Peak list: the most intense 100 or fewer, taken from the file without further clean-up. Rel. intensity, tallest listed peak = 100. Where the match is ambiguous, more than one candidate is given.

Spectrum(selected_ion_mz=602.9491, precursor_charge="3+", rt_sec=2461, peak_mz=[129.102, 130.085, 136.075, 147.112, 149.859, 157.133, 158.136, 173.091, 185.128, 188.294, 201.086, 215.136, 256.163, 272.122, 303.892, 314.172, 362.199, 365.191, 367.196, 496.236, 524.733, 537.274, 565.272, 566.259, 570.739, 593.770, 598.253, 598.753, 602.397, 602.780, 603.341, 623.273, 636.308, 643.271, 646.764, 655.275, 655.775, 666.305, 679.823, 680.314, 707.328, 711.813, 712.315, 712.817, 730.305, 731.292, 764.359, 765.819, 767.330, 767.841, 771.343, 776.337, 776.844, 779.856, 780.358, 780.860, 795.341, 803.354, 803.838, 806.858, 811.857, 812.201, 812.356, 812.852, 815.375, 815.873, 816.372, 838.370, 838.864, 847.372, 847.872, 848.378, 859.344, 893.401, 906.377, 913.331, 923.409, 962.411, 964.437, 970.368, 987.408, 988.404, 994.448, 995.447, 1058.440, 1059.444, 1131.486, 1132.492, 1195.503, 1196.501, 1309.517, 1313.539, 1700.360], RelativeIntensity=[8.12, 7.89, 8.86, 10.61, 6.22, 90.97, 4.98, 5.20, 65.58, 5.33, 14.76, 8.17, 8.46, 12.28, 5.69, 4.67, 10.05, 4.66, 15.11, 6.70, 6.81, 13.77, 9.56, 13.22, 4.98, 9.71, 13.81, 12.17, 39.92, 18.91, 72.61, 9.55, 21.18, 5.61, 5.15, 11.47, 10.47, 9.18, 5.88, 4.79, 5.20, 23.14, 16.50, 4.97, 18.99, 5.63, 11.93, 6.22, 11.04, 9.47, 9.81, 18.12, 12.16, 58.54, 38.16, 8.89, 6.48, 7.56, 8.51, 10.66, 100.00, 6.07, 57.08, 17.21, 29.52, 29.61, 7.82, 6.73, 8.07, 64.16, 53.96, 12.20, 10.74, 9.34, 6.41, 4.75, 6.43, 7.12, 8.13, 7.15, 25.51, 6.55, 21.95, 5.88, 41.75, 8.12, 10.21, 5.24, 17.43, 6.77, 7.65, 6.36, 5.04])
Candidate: LAAELNHAQESM(+15.99)EGYK
Certainty: very high
Formula: C76H119N21O28S
Calculated monoisotopic mass: 1805.8254 Da
Matched intensity: 73%
Backbone bonds with an ion: 14 of 15
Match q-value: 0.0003
Observed mass: 1805.825 Da
Fragment assignments:
129.102 → y1-H2O
130.085 → y1-NH3
136.075 → immonium Y
147.112 → y1
157.133 → a2
158.136 → a2 iso1
173.091 → int. AE-CO
185.128 → b2
201.086 → int. AE
256.163 → b3
272.122 → int. AAE
314.172 → int. AEL
365.191 → int. LNH
367.196 → y3
496.236 → y4
598.253 → y10^2+
598.753 → y10^2+ iso1
623.273 → y11-CH4SO^2+
643.271 → y5
646.764 → y11-NH3^2+
655.275 → y11^2+
655.775 → y11^2+ iso1
666.305 → y6-CH4SO
711.813 → y12^2+
712.315 → y12^2+ iso1
712.817 → y12^2+ iso2
730.305 → y6
767.330 → y13-H2O^2+
776.337 → y13^2+
776.844 → y13^2+ iso1
779.856 → y14-CH4SO^2+
780.358 → y14-CH4SO^2+ iso1
780.860 → y14-CH4SO^2+ iso2
811.857 → y14^2+
812.356 → y14^2+ iso1
812.852 → y14^2+ iso2
815.375 → y15-CH4SO^2+
815.873 → y15-CH4SO^2+ iso1
816.372 → y15-CH4SO^2+ iso2
838.370 → y15-H2O^2+
838.864 → y15-NH3^2+
847.372 → y15^2+
847.872 → y15^2+ iso1
848.378 → y15^2+ iso2
859.344 → y7
923.409 → y8-CH4SO
970.368 → y8-NH3
987.408 → y8
988.404 → y8 iso1
994.448 → y9-CH4SO
995.447 → y9-CH4SO iso1
1058.440 → y9
1059.444 → y9 iso1
1195.503 → y10
1196.501 → y10 iso1

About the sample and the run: Recorded for this sample: strain: C57BL/6J; material: feces; treatment: 20% casein protein diet. Peptides were generated by digestion with trypsin. Tandem mass spectra were obtained on Q Exactive HF by means of HCD fragmentation.